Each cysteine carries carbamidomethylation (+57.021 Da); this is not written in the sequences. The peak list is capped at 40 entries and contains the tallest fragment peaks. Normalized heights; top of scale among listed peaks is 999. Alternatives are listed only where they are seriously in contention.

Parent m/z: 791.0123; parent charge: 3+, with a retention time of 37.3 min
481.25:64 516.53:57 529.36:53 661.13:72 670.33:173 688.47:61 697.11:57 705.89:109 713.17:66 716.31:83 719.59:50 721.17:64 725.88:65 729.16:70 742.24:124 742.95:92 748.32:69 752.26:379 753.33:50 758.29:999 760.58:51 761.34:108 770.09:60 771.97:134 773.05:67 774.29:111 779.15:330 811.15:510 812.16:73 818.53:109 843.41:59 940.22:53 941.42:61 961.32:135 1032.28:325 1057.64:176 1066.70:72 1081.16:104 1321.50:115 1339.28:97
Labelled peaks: y7 811.15, y8 +E 940.22, y13 1339.28, y13++ 670.33, y14++ +A 705.89, y15++ +E 770.09, y21++ 1066.70, b8 761.34, b10 +AE 961.32, b11 +A 1032.28, b16++ 716.31, b20++ 941.42, y7-H3PO4 713.17, y10-NH3 1081.16, y11-H3PO4++ 529.36, y13-H2O++ 661.13, y15-H3PO4++ 721.17, b17-H2O++ 771.97, p-H3PO4+++ 758.29, y7 13C 812.16
Possible peptides:
- PAAPPPMVAEAPSGGTEPGS(+79.97)EGER (confidence 90%)
Modifications: phosphorylation on S20; Chemical formula: C96H152N27O39PS; Calculated mass: 2370.0199 Da; Precursor error: -2.0 ppm; Backbone bonds with an ion: 8 of 23; Protein's organism: Mus musculus; Observed mass: 2370.015 Da

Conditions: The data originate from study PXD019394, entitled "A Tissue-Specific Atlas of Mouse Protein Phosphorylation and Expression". Sample organism: Mus musculus. Experimental condition: run type: fraction series; material: testis; extract: phosphopeptides, SCX-IMAC enrichment; fraction: 3. The sample was digested using trypsin. Fragmentation by CID; spectra measured on LTQ Orbitrap. MS2 resolution: low (0.5 m/z tolerance).